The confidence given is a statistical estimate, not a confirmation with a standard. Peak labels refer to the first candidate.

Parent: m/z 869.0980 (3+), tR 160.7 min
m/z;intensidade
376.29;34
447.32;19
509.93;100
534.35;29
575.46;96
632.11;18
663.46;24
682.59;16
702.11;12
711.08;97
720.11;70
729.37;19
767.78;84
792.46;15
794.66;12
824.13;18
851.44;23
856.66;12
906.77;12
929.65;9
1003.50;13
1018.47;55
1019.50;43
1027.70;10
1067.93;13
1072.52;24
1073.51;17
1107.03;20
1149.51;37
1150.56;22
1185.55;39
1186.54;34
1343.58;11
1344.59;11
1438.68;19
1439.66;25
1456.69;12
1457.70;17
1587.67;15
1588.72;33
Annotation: {"376.29": "y1 +K(+229.16)", "447.32": "y2 +A", "534.35": "y3 +S", "663.46": "y4 +E", "792.46": "y5 +E", "1018.47": "y7 +PE", "509.93": "y7++", "1149.51": "y8 +M", "575.46": "y8++", "632.11": "y9++ +I", "682.59": "y10++ +T", "711.08": "y11++ +G", "767.78": "y12++ +L", "824.13": "y13++ +L", "1003.50": "y16++ +QET", "1067.93": "y17++ +E", "1072.52": "b9", "1185.55": "b10 +L", "1343.58": "b12 +GT", "1456.69": "b13 +I", "1587.67": "b14 +M", "794.66": "b14++", "1438.68": "b13-H2O", "1439.66": "b13-NH3", "720.11": "b13-H2O++", "1027.70": "b18-H2O++", "1019.50": "y7 iso1", "1073.51": "b9 iso1", "1150.56": "y8 iso1", "1186.54": "b10 iso1", "1344.59": "b12 iso1"}
Leading candidate: NDIEEQETLLGTIMPEEESAK(+229.16) (confident)
Theoretical neutral mass: 2604.2679 Da | Precursor mass error: +1.6 ppm | Matched intensity: 87% | Backbone bonds with an ion: 14 of 20 | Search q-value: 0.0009 | From protein: DNA repair protein RAD50 (RAD50, Q92878) | Location: 766-786 | Taxon: Homo sapiens | Precursor neutral mass: 2604.272 Da | Order taken from the database: N1-E4, Q6-T8, P15-E16

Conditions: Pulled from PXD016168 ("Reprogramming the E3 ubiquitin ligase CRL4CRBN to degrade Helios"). The sample comes from Homo sapiens. Conditions of this sample: run type: fraction series; strain: Jurkat; material: cells; health: T-cell acute lymphoblastic leukemia cell line; time: 4 hours; tmt channels: vehicle (DMSO) x3, ALV1 1 µM, ALV2 1 µM; fraction: 2. Enzymatic digestion was performed using trypsin. Fragmentation by CID; spectra measured on Orbitrap Fusion Lumos. Fragment tolerance: 0.5 m/z.